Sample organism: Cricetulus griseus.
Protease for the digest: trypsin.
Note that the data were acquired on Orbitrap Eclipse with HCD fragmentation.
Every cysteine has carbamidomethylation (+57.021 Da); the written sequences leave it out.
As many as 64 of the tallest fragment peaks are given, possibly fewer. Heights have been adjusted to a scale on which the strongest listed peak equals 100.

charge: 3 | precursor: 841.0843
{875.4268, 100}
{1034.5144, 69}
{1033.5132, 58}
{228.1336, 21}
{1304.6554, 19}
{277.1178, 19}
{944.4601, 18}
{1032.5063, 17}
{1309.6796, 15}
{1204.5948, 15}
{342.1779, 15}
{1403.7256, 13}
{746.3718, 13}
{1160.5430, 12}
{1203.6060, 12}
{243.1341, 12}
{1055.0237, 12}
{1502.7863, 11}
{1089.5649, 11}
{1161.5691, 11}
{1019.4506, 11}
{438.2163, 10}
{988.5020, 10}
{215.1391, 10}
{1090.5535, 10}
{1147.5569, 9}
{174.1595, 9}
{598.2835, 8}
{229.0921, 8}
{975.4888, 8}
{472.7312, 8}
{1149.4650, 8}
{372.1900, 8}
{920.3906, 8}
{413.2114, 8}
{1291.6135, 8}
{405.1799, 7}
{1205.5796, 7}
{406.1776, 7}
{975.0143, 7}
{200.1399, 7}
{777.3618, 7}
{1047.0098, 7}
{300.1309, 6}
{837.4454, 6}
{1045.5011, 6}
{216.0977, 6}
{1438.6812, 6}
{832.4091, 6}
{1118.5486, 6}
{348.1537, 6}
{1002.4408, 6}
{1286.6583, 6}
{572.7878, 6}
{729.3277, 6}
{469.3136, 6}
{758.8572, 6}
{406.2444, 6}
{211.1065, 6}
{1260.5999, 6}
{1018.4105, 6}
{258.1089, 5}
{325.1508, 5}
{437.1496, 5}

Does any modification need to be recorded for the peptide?
No, nothing to report.

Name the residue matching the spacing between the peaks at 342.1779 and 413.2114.
The distance between the peaks is 71.0335, which fits the residue mass of alanine (A), 71.0371.

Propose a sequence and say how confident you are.
INNACFEAVVVTNTIPQEDKMK
Probability: 0.99
Could also be: none close

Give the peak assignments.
{"a2": 200.1399, "b2-NH3": 211.1065, "internal TI": 215.1391, "internal TN": 216.0977, "b2": 228.1336, "internal NN": 229.0921, "internal QE": 258.1089, "internal FE": 277.1178, "internal NNA": 300.1309, "b3-NH3": 325.1508, "b3": 342.1779, "internal FEA": 348.1537, "y3": 406.2444, "b4": 413.2114, "internal CFE": 437.1496, "y7²⁺": 438.2163, "internal PQEDK": 598.2835, "internal PQEDKM": 729.3277, "y7": 875.4268, "b8": 920.3906, "y17²⁺": 975.0143, "y8": 988.5020, "b9-NH3": 1002.4408, "b9": 1019.4506, "y18²⁺": 1055.0237, "y9": 1089.5649, "y19²⁺": 1090.5535, "b10": 1118.5486, "y20²⁺": 1147.5569, "y10": 1203.6060, "y21²⁺": 1204.5948, "y11-H2O": 1286.6583, "y11": 1304.6554, "y12": 1403.7256, "y13": 1502.7863}

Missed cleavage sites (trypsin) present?
The enzyme failed to cut after K20, giving a count of 1.